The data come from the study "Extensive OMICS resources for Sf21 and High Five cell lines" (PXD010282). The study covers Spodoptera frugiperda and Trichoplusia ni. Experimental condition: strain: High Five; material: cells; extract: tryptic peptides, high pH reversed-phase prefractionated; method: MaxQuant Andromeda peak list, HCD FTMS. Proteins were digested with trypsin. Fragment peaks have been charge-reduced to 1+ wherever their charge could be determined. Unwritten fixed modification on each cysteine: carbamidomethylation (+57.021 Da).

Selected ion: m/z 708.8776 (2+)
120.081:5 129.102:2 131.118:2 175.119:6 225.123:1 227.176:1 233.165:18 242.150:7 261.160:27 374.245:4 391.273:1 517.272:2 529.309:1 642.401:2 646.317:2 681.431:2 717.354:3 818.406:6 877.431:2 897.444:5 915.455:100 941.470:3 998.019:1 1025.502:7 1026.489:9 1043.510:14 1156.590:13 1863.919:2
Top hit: FLLQPTAENLDR
Assignment confidence: 99%
Modifications: none; Chemical formula: C63H101N17O20; Monoisotopic mass: 1415.7409 Da; Mass error: -0.2 ppm; Bond coverage: 8 of 11; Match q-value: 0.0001; Protein match: Ran GTPase-activating protein 1 isoform X1 (LOC113491648, A0A7E5V8A8); Residues: 419-430; Taxon: Trichoplusia ni; Precursor neutral mass: 1415.741 Da; Stretches of unproven order: F1-L2, N9-D11
Fragment assignments:
mz,ion
915.455,y8
261.160,b2
233.165,a2
1043.510,y9
1156.590,y10
1026.489,y9-17
1025.502,y9-18
242.150,int(LQ)
818.406,y7
175.119,y1
120.081,imm F
897.444,y8-18
374.245,b3
717.354,y6
517.272,y4
646.317,y5
227.176,int(LL)